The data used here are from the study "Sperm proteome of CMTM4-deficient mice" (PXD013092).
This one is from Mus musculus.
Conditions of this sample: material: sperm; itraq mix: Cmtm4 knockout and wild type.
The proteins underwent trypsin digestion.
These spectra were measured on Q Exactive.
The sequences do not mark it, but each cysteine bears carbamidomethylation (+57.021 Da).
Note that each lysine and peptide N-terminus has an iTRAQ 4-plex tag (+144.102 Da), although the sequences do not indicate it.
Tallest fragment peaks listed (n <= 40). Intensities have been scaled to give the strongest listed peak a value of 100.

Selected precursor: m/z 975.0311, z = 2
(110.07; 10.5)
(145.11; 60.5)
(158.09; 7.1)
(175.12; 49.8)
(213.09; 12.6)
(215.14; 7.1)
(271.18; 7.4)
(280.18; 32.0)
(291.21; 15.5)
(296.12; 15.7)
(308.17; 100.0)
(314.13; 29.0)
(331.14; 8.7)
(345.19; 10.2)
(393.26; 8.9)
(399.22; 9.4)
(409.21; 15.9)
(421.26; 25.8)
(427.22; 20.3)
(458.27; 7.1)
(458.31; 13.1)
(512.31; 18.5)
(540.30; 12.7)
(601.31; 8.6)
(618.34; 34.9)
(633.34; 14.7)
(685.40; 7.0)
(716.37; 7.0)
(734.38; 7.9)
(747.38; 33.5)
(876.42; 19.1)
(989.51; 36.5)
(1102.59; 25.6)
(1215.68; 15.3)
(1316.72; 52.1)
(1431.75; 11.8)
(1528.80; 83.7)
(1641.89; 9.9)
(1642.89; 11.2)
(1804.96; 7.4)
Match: YLPDTLLLEECGLLR
Probability: 0.99
Runners-up: none in contention
Modifications: only the fixed ones; Precursor error: +0.8 ppm; Matched intensity: 89%; Bond coverage: 12 of 14; Protein: Catechol O-methyltransferase (Comt, O88587); Position in protein: 190-204
Peak identities: whole tag = 145.11 | y1-NH3 = 158.09 | y1 = 175.12 | PD internal = 213.09 | TL internal = 215.14 | y2-NH3 = 271.18 | a1 = 280.18 | PDT-H2O internal = 296.12 | b1 = 308.17 | PDT internal = 314.13 | CGL internal = 331.14 | a2 = 393.26 | b2 = 421.26 | LPDT internal = 427.22 | y4 = 458.31 | PDTLL internal = 540.30 | y5-NH3 = 601.31 | y5 = 618.34 | b4 = 633.34 | y12++ = 716.37 | b5 = 734.38 | y6 = 747.38 | y7 = 876.42 | y8 = 989.51 | y9 = 1102.59 | y10 = 1215.68 | y11 = 1316.72 | y12 = 1431.75 | y13 = 1528.80 | y14 = 1641.89 | y14 isotope = 1642.89